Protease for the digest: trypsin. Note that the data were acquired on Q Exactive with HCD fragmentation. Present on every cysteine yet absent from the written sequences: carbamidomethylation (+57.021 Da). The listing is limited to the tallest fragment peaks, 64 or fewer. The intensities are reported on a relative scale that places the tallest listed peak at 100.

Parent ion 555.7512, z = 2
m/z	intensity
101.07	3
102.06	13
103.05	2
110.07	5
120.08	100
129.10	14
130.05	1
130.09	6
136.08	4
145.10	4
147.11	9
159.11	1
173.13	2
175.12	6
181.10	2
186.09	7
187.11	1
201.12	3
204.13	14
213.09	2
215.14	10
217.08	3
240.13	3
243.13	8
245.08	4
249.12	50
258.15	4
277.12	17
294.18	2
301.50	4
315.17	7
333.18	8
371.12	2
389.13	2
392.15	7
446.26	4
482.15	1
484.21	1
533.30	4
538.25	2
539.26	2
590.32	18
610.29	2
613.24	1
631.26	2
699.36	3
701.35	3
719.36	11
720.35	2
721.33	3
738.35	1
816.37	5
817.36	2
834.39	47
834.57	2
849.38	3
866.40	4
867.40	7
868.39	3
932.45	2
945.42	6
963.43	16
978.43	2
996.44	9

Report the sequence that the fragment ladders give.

Converting the precursor at m/z 555.7512 (2+) to neutral mass gives 1109.488 Da.

y series | from C-terminus | start H2O + H+ (19.018):
y1 147.11: +128.09 = K
y2 204.13: +57.02 = G
y3 333.18: +129.05 = E
y4 446.26: +113.08 = L/I
y5 533.30: +87.04 = S
y6 590.32: +57.02 = G
y7 719.36: +129.04 = E
y8 834.39: +115.03 = D
y9 963.43: +129.04 = E
Last y ion to whole peptide (MH+): 147.07 = F

The b ladder begins at 1.007 (a proton) and is read from the N-terminus:
b2 277.12: +276.11 = a gap that could be E + F
b3 392.15: +115.03 = D

With a calculated mass of 1109.488 Da, FEDEGSLEGK is the matched peptide. The mass differences alone cannot distinguish L from I.

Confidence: firm
Assigned peaks: E immonium at 102.06 | F immonium at 120.08 | y1-H2O at 129.10 | y1-NH3 at 130.09 | y1 at 147.11 | int(SL-CO) at 173.13 | y2-NH3 at 187.11 | int(SL) at 201.12 | y2 at 204.13 | int(LE-CO) at 215.14 | int(ED-CO) at 217.08 | int(LE) at 243.13 | int(ED) at 245.08 | a2 at 249.12 | y5-H2O(2+) at 258.15 | b2 at 277.12 | y3-H2O at 315.17 | y3 at 333.18 | int(DEGS) at 389.13 | b3 at 392.15 | y4 at 446.26 | y5 at 533.30 | y6 at 590.32 | y7-H2O at 701.35 | y7 at 719.36 | y8-H2O at 816.37 | y8-NH3 at 817.36 | y8 at 834.39 | y9-H2O at 945.42 | y9 at 963.43